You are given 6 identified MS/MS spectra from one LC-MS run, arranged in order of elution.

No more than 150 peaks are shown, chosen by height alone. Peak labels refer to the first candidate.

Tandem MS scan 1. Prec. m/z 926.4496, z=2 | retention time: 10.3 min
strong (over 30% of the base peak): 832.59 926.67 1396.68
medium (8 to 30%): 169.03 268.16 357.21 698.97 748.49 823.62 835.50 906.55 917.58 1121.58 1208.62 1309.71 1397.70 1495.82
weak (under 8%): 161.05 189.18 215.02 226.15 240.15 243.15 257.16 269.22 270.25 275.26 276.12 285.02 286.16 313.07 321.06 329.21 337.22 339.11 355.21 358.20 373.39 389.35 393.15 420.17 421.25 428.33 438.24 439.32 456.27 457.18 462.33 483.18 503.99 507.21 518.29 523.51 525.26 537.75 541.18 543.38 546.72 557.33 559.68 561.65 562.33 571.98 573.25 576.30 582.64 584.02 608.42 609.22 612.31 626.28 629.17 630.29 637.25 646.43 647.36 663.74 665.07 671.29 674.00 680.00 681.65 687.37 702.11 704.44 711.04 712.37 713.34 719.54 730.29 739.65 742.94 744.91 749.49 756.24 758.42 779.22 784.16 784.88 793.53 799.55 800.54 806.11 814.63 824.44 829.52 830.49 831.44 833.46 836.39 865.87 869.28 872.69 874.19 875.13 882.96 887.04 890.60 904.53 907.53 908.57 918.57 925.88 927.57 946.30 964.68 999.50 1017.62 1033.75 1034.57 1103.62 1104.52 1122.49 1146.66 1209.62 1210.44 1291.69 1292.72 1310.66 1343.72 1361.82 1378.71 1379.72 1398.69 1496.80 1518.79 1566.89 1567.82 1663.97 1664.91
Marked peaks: {"189.18": "b_2", "268.16": "b_3-18", "339.11": "b_4-18", "357.21": "b_4", "358.20": "b_4 M+1", "389.35": "y_3", "428.33": "a_5", "438.24": "b_5-18", "439.32": "b_5-18 M+1", "456.27": "b_5", "457.18": "b_5 M+1", "518.29": "y_4", "525.26": "b_6-18", "626.28": "b_7-18", "647.36": "y_5", "698.97": "y_13^2+", "713.34": "b_8-18", "748.49": "y_6", "749.49": "y_6 M+1", "784.16": "y_15^2+", "823.62": "y_16-18^2+", "832.59": "y_16^2+", "835.50": "y_7", "836.39": "y_7 M+1", "882.96": "y_17^2+", "906.55": "y_8", "907.53": "y_8 M+1", "917.58": "p-18^2+", "1034.57": "y_9", "1121.58": "y_10", "1122.49": "y_10 M+1", "1208.62": "y_11", "1209.62": "y_11 M+1", "1309.71": "y_12", "1310.66": "y_12 M+1", "1378.71": "y_13-18", "1396.68": "y_13", "1397.70": "y_13 M+1", "1495.82": "y_14", "1496.80": "y_14 M+1", "1566.89": "y_15", "1567.82": "y_15 M+1", "1663.97": "y_16", "1664.91": "y_16 M+1"}
Rank 1: STPAVSTSSQASTEENKK
Estimated confidence: 99%

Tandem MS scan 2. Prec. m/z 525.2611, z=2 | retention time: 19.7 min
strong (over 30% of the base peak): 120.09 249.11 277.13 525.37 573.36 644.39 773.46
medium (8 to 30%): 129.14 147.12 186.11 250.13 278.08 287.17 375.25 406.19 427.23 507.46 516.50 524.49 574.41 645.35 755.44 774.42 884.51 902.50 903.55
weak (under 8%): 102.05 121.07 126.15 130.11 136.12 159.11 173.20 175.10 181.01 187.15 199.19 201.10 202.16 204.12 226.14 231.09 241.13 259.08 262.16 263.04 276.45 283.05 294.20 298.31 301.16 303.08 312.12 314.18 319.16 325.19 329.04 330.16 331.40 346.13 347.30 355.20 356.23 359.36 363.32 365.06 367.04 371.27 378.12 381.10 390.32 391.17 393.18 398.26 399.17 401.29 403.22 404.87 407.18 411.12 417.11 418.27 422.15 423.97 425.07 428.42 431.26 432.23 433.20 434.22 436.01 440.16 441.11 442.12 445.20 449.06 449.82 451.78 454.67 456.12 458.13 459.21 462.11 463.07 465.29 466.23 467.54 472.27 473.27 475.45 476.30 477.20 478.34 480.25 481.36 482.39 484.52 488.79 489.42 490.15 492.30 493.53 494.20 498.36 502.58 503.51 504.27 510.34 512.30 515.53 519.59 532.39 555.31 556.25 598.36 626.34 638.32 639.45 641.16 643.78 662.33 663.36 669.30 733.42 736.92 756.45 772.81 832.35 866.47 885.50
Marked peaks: {"129.14": "y_1-18", "147.12": "y_1", "249.11": "a_2", "262.16": "y_2", "277.13": "b_2", "287.17": "y_5^2+", "375.25": "y_3", "406.19": "b_3", "407.18": "b_3 M+1", "476.30": "y_4", "477.20": "b_4", "478.34": "b_4 M+1", "516.50": "p-18^2+", "555.31": "y_5-18", "573.36": "y_5", "574.41": "y_5 M+1", "626.34": "y_6-18", "644.39": "y_6", "645.35": "y_6 M+1", "755.44": "y_7-18", "773.46": "y_7", "774.42": "y_7 M+1", "884.51": "y_8-18", "902.50": "y_8", "903.55": "y_8 M+1"}
Rank 1: FEEAPTLDK
Estimated confidence: 99%

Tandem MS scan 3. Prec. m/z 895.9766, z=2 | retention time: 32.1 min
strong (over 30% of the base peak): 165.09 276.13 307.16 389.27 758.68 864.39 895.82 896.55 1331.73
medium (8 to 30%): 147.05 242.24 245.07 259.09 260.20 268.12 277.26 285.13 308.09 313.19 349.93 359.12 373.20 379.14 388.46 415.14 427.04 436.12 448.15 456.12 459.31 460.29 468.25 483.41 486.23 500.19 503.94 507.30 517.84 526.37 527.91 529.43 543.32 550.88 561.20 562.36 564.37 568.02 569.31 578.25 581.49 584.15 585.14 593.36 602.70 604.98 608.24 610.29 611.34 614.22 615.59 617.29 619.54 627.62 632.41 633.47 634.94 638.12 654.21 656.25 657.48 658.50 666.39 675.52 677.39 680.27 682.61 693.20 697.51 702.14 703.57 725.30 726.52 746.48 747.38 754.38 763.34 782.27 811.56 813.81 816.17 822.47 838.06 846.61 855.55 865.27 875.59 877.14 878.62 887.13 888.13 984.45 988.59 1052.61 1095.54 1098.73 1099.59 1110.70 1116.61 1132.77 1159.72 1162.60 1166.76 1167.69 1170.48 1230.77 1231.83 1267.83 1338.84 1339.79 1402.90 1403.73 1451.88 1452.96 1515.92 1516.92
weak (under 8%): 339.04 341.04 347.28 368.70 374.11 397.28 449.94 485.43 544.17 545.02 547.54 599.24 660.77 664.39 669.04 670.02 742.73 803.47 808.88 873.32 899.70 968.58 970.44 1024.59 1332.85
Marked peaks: {"147.05": "y_1", "242.24": "y_2-18", "259.09": "b_2-17", "260.20": "y_2", "276.13": "b_2", "388.46": "y_3", "389.27": "b_3", "460.29": "b_4", "543.32": "b_5-18", "632.41": "y_5", "657.48": "b_6-18 or y_11-18^2+", "666.39": "y_11^2+", "675.52": "b_6", "746.48": "y_6", "747.38": "y_6 M+1", "758.68": "y_13^2+", "803.47": "b_7", "875.59": "y_7", "887.13": "p-18^2+", "970.44": "y_8-18", "988.59": "y_8", "1099.59": "y_9-17", "1116.61": "y_9", "1159.72": "b_10", "1230.77": "y_10", "1231.83": "y_10 M+1", "1331.73": "y_11", "1332.85": "y_11 M+1", "1402.90": "y_12", "1515.92": "y_13", "1516.92": "y_13 M+1"}
Rank 1: FQLATNQLENPM[Oxidation]KLK
Estimated confidence: 99%

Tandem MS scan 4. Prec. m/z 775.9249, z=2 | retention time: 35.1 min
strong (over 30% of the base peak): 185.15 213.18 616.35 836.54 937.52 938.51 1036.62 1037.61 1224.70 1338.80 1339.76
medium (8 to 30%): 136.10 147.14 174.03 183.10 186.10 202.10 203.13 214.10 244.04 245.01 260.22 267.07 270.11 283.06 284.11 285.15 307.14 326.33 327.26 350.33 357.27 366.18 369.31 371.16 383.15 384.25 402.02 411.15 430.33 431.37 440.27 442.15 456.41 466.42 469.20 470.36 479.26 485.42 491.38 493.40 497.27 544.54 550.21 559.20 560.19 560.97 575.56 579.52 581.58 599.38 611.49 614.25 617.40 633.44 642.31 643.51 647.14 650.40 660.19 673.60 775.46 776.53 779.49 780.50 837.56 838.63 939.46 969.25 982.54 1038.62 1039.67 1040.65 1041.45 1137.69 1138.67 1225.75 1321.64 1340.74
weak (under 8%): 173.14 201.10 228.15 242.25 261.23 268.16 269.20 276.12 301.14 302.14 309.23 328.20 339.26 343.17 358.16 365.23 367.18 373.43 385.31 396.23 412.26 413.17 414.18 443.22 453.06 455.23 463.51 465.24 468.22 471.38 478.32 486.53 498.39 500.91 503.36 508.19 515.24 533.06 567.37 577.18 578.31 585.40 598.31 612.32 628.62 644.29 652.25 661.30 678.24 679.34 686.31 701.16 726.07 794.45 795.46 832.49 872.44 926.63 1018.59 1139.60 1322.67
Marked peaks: {"136.10": "imm Y", "147.14": "y_1", "185.15": "a_2", "213.18": "b_2", "242.25": "y_2-18", "260.22": "y_2", "309.23": "b_3-18", "327.26": "b_3", "373.43": "y_3", "396.23": "b_4-18", "430.33": "y_4", "497.27": "b_5-18", "515.24": "b_5", "598.31": "y_6-18", "599.38": "y_6-17", "616.35": "y_6", "617.40": "y_6 M+1", "779.49": "y_7", "780.50": "y_7 M+1", "836.54": "y_8", "837.56": "y_8 M+1", "937.52": "y_9", "938.51": "y_9 M+1", "1018.59": "y_10-18", "1036.62": "y_10", "1037.61": "y_10 M+1", "1137.69": "y_11", "1224.70": "y_12", "1225.75": "y_12 M+1", "1338.80": "y_13", "1339.76": "y_13 M+1"}
Rank 1: IVNSTVTGYGEGLIK
Estimated confidence: 99%

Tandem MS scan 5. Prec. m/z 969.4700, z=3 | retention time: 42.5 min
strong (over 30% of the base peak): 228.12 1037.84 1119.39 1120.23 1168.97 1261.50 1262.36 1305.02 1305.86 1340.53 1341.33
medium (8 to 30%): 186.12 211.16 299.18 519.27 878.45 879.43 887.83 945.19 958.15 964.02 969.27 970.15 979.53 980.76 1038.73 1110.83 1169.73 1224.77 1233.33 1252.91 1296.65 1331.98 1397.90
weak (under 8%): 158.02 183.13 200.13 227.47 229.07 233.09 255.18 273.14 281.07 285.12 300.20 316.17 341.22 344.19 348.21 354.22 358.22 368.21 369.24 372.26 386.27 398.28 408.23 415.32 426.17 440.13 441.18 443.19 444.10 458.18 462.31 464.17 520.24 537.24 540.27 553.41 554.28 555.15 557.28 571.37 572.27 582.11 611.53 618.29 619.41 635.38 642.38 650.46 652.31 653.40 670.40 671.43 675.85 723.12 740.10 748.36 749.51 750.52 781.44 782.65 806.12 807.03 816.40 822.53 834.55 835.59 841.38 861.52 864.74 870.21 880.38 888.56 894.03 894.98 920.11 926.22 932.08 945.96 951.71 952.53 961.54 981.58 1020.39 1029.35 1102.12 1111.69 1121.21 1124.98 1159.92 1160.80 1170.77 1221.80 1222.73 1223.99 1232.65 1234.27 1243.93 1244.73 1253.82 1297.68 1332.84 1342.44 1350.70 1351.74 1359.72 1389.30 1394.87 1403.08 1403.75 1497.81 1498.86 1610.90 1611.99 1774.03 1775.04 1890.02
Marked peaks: {"200.13": "a_2", "211.16": "b_2-17", "228.12": "b_2", "299.18": "b_3", "348.21": "y_3", "368.21": "b_4-18", "369.24": "b_4-17", "386.27": "b_4", "426.17": "b_5-17", "443.19": "b_5", "462.31": "y_4", "519.27": "y_5", "520.24": "y_5 M+1", "571.37": "b_6", "572.27": "b_6 M+1", "618.29": "y_6", "619.41": "y_6 M+1", "652.31": "b_7-18", "670.40": "b_7", "749.51": "y_13^2+", "781.44": "y_7", "806.12": "y_14^2+", "878.45": "y_8", "879.43": "y_8 M+1", "887.83": "y_15^2+ or y_24-18^3+", "945.19": "y_16^2+", "979.53": "y_9", "980.76": "y_17^2+", "1037.84": "y_18^2+", "1119.39": "y_19^2+", "1168.97": "y_20^2+", "1232.65": "y_21^2+", "1261.50": "y_22^2+", "1296.65": "b_12", "1297.68": "b_12 M+1", "1305.02": "y_23^2+", "1340.53": "y_24^2+", "1350.70": "y_12", "1351.74": "y_12 M+1", "1497.81": "y_13", "1498.86": "y_13 M+1", "1610.90": "y_14", "1611.99": "y_14 M+1"}
Rank 1: INASGQVYNADYLFENKTPYVGNNSK
Estimated confidence: 99%

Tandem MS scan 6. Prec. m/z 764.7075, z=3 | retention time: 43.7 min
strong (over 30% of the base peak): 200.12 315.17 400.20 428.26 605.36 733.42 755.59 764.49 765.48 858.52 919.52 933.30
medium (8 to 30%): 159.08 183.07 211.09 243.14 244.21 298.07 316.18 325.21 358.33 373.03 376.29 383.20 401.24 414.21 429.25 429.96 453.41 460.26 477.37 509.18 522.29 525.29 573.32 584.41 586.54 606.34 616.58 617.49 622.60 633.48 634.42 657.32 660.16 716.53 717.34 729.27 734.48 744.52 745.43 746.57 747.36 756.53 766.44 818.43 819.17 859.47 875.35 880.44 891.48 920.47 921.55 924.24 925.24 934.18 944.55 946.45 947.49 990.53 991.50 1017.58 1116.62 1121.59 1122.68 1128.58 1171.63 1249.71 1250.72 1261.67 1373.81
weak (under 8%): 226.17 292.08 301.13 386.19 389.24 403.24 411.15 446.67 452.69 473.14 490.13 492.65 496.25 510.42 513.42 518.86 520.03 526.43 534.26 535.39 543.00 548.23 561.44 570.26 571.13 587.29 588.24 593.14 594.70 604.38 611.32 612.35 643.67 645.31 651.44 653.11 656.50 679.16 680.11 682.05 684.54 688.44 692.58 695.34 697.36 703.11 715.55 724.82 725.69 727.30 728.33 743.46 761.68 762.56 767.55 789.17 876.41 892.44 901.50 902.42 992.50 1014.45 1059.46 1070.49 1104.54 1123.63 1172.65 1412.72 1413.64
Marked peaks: {"159.08": "imm W", "183.07": "b_2-17", "200.12": "b_2", "315.17": "b_3", "376.29": "y_4", "411.15": "b_4-17", "428.26": "b_4", "429.25": "b_4 M+1", "460.26": "y_5-17 or y_9^2+", "477.37": "y_5", "496.25": "y_10^2+", "525.29": "b_5", "548.23": "y_6", "561.44": "y_11^2+", "586.54": "b_10^2+", "605.36": "y_7", "606.34": "y_7 M+1", "733.42": "y_8", "734.48": "y_8 M+1", "880.44": "b_8", "901.50": "y_9-18", "919.52": "y_9", "920.47": "y_9 M+1", "933.30": "y_17^2+", "990.53": "y_10", "991.50": "y_10 M+1", "1104.54": "y_11-17", "1121.59": "y_11", "1122.68": "y_11 M+1", "1171.63": "b_10", "1172.65": "b_10 M+1", "1249.71": "y_12", "1412.72": "y_13", "1413.64": "y_13 M+1"}
Rank 1: AQDIPINQYQMAWQGATGTAK
Estimated confidence: 99%

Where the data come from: Sample conditions: organism: Ruminiclostridium cellulolyticum + Desulfovibrio vulgaris + Methanospirillum hungatei + Methanosaeta concilii; strain: H10 + Hildenborough + JF-1 + GP6; material: cells (quad-culture cell pellet); medium: modified VM medium with 10 g/L cellulose. The protease used was trypsin. Measured on LTQ Orbitrap Elite (HCD). MS2 resolution: low (0.5 m/z tolerance).